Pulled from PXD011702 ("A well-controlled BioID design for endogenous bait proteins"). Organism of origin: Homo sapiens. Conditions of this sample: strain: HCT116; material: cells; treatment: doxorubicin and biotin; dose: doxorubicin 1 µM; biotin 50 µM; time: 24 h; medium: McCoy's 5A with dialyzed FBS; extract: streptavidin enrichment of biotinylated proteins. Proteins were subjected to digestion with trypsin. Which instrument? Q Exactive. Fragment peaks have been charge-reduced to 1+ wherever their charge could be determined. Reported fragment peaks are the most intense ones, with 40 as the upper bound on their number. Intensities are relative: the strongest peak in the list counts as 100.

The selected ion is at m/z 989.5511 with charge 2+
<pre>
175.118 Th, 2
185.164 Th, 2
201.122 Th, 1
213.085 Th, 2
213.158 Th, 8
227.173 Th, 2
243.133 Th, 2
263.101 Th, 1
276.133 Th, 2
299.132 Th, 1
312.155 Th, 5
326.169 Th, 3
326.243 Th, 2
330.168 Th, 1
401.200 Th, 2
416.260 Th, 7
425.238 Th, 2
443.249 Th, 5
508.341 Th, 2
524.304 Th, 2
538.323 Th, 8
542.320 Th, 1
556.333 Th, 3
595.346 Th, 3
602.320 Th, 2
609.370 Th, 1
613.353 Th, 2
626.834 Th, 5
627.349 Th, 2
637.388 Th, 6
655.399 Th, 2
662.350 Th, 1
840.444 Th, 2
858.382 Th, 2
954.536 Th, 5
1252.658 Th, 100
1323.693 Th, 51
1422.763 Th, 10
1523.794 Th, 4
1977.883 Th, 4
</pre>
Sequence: VIIETVAPNSPAAIADLQR
Confidence in the match: high
Elemental formula: C87H148N24O28
Calculated mass: 1977.0895 Da
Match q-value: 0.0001
Source protein: PDZ domain-containing protein 8 (PDZD8, Q8NEN9)
Location: 394-412
Neutral mass: 1977.088 Da
Matched peaks: y12 = 1252.658; y13 = 1323.693; y14 = 1422.763; b2 = 213.158; b5-H2O = 538.323; y3 = 416.260; b6-H2O = 637.388; y9 = 954.536; IETV internal = 443.249; y12^2 = 626.834; y15 = 1523.794; b5 = 556.333; a2 = 185.164; b3 = 326.243; b6 = 655.399; ETVA internal = 401.200; y1 = 175.118; y5 = 602.320; IE internal = 243.133; y8-NH3 = 840.444; II internal = 227.173; y13^2 = 662.350; PNS internal = 299.132; TV internal = 201.122